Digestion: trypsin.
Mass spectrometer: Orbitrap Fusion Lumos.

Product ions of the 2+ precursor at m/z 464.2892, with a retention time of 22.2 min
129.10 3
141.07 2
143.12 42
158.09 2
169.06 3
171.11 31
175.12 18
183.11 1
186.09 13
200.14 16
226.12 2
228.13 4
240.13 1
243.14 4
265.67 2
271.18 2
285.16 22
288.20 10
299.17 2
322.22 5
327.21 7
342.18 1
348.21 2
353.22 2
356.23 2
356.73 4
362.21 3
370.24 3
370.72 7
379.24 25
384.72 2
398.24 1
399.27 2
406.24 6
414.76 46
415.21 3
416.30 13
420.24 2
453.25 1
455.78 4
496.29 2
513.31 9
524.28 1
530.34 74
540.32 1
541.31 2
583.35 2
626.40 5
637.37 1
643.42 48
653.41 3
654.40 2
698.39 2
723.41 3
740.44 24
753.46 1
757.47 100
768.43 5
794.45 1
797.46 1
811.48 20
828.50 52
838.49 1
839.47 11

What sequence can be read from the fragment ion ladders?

Neutral mass 926.564 Da (precursor m/z 464.2892, 2+).

The y ladder begins at 19.018 (water plus a proton) and is read from the C-terminus:
y1 175.12: +156.10 = R
y2 288.20: +113.08 = L/I
y3 416.30: +128.10 = K
y4 530.34: +114.04 = N
y5 643.42: +113.08 = L/I
y6 757.47: +114.05 = N
y7 828.50: +71.03 = A
Last y ion to whole peptide (MH+): 99.07 = V

From the N-terminus, the b series, with one proton (1.007) as its origin:
b2 171.11: +170.10 = a gap consistent with A + V, or G + L/I
b3 285.16: +114.05 = N
b4 398.24: +113.08 = L/I
b? 753.46: +355.22 = unidentified residues
From the last b ion to the whole peptide (MH+ - H2O): 156.10 = R

The peptide VANINKLR is the match, with a theoretical mass of 926.566 Da. The ladders do not distinguish L from I.

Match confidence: firm
Ions assigned:
y1 175.12
y2 288.20
y3 416.30
y4 530.34
y4++ 265.67
y5 643.42
y5++ 322.22
y6 757.47
y6++ 379.24
y7 828.50
y7++ 414.76
b2 171.11
b3 285.16
b4 398.24
b7 753.46
y1-NH3 158.09
y2-NH3 271.18
y3-NH3 399.27
y4-NH3 513.31
y5-NH3 626.40
y6-NH3 740.44
y6-NH3++ 370.72
y7-NH3 811.48
y7-NH3++ 406.24
a2 143.12
a4 370.24
prec-NH3++ 455.78
int(AN) 186.09
int(NI-CO) 200.14
int(NI) 228.13
int(NK) 243.14
int(ANI) 299.17
int(NIN) 342.18
int(INK) 356.23